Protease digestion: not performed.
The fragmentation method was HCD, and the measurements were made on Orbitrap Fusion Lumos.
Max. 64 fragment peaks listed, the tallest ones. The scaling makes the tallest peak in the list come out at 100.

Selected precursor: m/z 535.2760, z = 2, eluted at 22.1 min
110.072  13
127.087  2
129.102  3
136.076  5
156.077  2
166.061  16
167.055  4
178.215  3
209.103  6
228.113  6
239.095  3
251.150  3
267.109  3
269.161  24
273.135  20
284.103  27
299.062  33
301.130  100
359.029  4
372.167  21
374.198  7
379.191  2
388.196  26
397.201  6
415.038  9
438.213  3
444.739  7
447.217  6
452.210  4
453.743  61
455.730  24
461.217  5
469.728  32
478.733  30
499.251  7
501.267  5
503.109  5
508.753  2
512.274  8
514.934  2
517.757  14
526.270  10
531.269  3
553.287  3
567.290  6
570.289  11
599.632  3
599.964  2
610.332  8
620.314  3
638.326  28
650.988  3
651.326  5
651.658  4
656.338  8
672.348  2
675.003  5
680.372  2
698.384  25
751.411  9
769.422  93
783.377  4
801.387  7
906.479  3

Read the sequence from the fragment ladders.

The uncharged mass of the precursor at m/z 535.2760 (2+) is 1068.537 Da.

y ladder from the C-terminus, baseline water + proton = 19.018:
y2 269.161: +250.143 = perhaps H + L/I (order unknown)
y4 499.251: +230.090 = perhaps E + T, or M + V (order unknown)
y5 570.289: +71.038 = A
y6 698.384: +128.095 = K
y7 769.422: +71.038 = A
y8 906.479: +137.057 = H
The last y ion falls 163.07 short of MH+, which corresponds to Y

With a proton (1.007) as the starting point, the b ladder from the N-terminus reads:
b2 301.130: +300.123 = perhaps H + Y, or N + W (order unknown)
b3 372.167: +71.037 = A
b? 672.348: +300.181 = an unassigned stretch
b? 801.387: +129.039 = E
MH+ - H2O - last b ion: 250.15 = perhaps H + L/I (order unknown)

The complement of y 499.251 lies 101.05 from b 672.348: T

Sequence with mass gaps: YHAKATE(250.143 Da).

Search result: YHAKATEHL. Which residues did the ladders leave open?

Gap 250.143 -> HL (250.143)
The peptide's calculated mass is 1068.535 Da.

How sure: 99%
What each peak is: y2 at 269.161, y4 at 499.251, y5 at 570.289, y6 at 698.384, y7 at 769.422, y8 at 906.479, y8(2+) at 453.743, b2 at 301.130, b3 at 372.167, b6 at 672.348, b7 at 801.387, b8(2+) at 469.728, y2-H2O at 251.150, y6-H2O at 680.372, y7-H2O at 751.411, y8-H2O(2+) at 444.739, b5-H2O at 553.287, b7-H2O at 783.377, b8-NH3(2+) at 461.217, a2 at 273.135, precursor-H2O(2+) at 526.270, internal HA at 209.103, internal EH at 267.109, imm H at 110.072, imm Y at 136.076